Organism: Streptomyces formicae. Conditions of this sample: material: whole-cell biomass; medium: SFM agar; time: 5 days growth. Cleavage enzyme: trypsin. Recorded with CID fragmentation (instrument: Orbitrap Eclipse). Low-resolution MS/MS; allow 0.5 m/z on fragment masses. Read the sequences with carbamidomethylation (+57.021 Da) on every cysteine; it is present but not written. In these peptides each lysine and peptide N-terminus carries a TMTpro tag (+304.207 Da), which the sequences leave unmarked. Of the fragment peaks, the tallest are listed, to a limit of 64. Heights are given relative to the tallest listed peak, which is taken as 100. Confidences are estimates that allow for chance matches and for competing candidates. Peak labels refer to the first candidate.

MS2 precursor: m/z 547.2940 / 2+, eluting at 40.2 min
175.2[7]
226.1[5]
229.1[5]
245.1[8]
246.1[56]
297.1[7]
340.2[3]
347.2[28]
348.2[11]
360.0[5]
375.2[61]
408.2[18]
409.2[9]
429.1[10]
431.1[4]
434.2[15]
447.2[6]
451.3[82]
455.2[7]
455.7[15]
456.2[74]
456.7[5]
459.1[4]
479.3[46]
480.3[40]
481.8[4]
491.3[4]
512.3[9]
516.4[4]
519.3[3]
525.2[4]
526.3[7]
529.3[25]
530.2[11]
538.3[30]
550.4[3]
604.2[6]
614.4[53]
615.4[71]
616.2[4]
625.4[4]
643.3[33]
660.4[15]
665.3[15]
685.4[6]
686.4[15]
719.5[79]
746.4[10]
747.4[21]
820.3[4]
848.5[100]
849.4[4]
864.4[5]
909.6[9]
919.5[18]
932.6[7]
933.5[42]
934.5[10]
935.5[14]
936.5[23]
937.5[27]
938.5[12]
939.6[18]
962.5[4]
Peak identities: y1+ at 175.2 | y2+ at 246.1 | y3+ at 375.2 | y6+ at 660.4 | b1+ at 434.2 | b2+ at 491.3 | b3+ at 604.2 | b4+ at 719.5 | b5+ at 848.5 | b6+ at 919.5 | y2-NH3+ at 229.1 | y6-NH3+ at 643.3 | parent-H2O++ at 538.3 | b5+ M+1 at 849.4
Top hit: EGLDEAR - 0.98
PTMs: only the fixed ones
Calculated mass: 1092.5736 Da
Precursor mass error: -0.1 ppm
Intensity explained: 34%
Order taken from the database: none